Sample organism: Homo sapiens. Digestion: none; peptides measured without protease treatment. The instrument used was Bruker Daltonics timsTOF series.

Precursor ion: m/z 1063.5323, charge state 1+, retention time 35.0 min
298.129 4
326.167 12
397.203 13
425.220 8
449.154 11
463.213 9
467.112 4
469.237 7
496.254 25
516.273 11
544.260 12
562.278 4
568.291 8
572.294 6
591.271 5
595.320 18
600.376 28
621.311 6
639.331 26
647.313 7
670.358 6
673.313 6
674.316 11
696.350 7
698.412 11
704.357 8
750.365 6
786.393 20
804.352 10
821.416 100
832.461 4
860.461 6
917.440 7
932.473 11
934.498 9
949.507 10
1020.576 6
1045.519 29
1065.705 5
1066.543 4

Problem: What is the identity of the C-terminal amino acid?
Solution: K = lysine.

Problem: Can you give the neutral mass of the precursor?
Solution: From (m/z − 1.00728) × 1 we get 1062.525 Da.

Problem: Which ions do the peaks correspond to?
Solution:
y3 425.220
y4 496.254
y5 595.320
y7 821.416
y8 934.498
b5 568.291
b6 639.331
b7 786.393
b8 917.440
b6-H2O 621.311
p-H2O 1045.519
PEV internal 326.167
PEVA internal 397.203

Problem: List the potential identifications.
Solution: EIPEVAFMK, 0.99
Probably mixed in: FTVDQIRAI [z=1] - b4 463.213, b5 591.271, y5 600.376, b6 704.357, b7 860.461